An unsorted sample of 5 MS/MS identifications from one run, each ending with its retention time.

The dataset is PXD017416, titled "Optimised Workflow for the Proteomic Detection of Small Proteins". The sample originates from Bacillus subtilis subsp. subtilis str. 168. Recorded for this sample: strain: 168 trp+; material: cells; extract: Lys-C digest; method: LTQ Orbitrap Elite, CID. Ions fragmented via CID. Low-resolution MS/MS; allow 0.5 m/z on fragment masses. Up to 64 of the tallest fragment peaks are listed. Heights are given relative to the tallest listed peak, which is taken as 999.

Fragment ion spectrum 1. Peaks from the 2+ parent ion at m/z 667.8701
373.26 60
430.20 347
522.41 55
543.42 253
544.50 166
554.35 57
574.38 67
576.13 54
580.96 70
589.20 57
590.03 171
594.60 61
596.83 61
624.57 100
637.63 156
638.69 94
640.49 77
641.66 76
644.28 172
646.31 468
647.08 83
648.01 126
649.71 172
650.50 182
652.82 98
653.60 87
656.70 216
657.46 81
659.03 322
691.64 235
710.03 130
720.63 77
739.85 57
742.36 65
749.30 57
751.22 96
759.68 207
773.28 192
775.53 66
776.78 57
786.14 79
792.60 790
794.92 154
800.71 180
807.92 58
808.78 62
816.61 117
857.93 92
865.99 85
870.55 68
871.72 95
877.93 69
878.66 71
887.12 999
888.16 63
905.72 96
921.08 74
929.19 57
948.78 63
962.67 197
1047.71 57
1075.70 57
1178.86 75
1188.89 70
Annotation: y7 = 792.60; b4 or y4 = 430.20; precursor-H2O^2 = 659.03; b5 = 543.42; y6 = 691.64; y9 or b9 = 962.67; b6 = 644.28; y11^2 = 590.03; y8 or b8 = 905.72; y11 = 1178.86; b11 = 1188.89; y7-NH3 = 775.53; a10 = 1047.71; b10 = 1075.70
Possible identities:
1. [Carbamyl]-LSEGITFNGLLK, 85%
RT (min): 138.5

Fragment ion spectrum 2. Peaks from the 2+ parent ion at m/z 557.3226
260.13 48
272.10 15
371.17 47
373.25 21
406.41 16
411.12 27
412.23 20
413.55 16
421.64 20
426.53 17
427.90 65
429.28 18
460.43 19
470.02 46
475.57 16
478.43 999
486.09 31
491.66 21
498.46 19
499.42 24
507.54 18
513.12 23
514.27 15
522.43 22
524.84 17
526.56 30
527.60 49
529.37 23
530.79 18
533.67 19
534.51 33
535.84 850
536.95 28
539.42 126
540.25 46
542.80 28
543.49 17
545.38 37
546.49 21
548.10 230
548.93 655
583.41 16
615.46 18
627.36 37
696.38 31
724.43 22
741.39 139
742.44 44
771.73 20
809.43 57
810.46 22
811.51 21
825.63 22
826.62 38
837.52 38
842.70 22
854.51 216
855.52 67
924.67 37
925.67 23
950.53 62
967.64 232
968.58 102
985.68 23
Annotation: y8^2 = 478.43; b8 = 967.64; precursor-H2O^2 = 548.10; b7 = 854.51; b6 = 741.39; b8 isotope = 968.58; b7 isotope = 855.52; b8-NH3 = 950.53; y2 = 260.13; b6 isotope = 742.44; b7-NH3 = 837.52; b5 = 627.36; b4 = 499.42; b6-NH3 = 724.43; y7 = 842.70; y3 = 373.25
Possible identities:
1. [Carbamyl]-DIARQNLLK, 85%
RT (min): 59.2

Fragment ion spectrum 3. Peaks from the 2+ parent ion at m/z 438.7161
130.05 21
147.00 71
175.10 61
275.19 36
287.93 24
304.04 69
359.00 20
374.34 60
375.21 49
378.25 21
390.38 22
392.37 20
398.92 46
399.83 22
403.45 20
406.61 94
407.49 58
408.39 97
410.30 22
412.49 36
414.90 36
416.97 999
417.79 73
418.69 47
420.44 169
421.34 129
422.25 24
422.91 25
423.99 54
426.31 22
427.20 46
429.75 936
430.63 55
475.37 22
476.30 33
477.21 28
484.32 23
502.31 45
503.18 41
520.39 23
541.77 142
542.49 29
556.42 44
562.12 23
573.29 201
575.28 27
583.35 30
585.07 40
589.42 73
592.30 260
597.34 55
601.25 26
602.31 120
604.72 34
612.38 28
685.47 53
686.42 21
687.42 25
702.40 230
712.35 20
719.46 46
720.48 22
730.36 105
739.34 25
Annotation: precursor-H2O^2 = 429.75; y6 = 702.40; y5 = 573.29; b5 = 602.31; b6 = 730.36; b2 = 304.04; b1 = 175.10; y3 = 374.34; b3 = 375.21; y4 = 502.31; y2 = 275.19; b6-H2O = 712.35
Possible identities:
1. [Carbamyl]-MEAQVQK, 90%
RT (min): 32.2

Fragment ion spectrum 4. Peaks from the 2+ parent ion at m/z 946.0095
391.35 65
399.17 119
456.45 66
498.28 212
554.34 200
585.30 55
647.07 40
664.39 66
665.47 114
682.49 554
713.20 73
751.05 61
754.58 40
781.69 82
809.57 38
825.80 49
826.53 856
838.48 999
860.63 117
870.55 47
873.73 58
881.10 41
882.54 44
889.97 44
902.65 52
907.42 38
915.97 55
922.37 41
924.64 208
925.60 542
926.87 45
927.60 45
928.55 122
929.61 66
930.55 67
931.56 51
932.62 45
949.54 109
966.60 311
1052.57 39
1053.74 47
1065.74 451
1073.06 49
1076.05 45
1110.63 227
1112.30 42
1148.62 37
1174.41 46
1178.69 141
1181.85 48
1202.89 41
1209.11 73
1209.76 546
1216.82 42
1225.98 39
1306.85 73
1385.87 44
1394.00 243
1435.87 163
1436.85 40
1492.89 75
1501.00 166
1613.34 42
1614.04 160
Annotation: y7 = 838.48; b7 = 826.53; y5 = 682.49; b11 = 1209.76; b8 = 925.60; y9 = 1065.74; y8 = 966.60; y12 = 1394.00; b10 = 1110.63; b4 = 498.28; y4 = 554.34; b13 = 1501.00; b14 = 1614.04; y10 = 1178.69; b3 = 399.17; y15^2 = 860.63; y5-NH3 = 665.47; y8-NH3 = 949.54; y6 = 781.69; y13 = 1492.89; y11 = 1306.85; y5-H2O = 664.39; y3 = 391.35; b5 = 585.30; b9 = 1053.74; b7-NH3 = 809.57
Possible identities:
1. [Carbamyl]-QQVVSQLVQGVQYLMK, 90%
RT (min): 153.5

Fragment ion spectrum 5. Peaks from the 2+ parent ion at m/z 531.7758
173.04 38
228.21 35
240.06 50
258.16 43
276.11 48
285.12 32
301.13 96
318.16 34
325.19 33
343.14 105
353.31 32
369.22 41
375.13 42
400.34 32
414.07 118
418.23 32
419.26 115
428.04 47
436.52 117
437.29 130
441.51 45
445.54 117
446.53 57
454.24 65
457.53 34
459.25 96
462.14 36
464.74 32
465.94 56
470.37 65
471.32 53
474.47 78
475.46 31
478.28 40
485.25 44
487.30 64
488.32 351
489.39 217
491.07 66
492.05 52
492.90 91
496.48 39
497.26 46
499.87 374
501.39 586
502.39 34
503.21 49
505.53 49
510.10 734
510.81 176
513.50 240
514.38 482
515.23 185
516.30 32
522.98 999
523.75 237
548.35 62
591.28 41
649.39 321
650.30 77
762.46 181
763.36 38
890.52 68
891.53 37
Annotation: precursor-H2O^2 = 522.98; y6 = 649.39; y7 = 762.46; b3 = 414.07; y4 = 419.26; b2 = 301.13; y6 isotope = 650.30; y8 = 890.52; a4 = 487.30; y5 = 548.35; b4-H2O = 497.26; y2-NH3 = 258.16; y7 isotope = 763.36; b1 = 173.04; y8 isotope = 891.53; y6^2 = 325.19
Possible identities:
1. [Carbamyl]-EQLTESGKK, 85%
RT (min): 15.8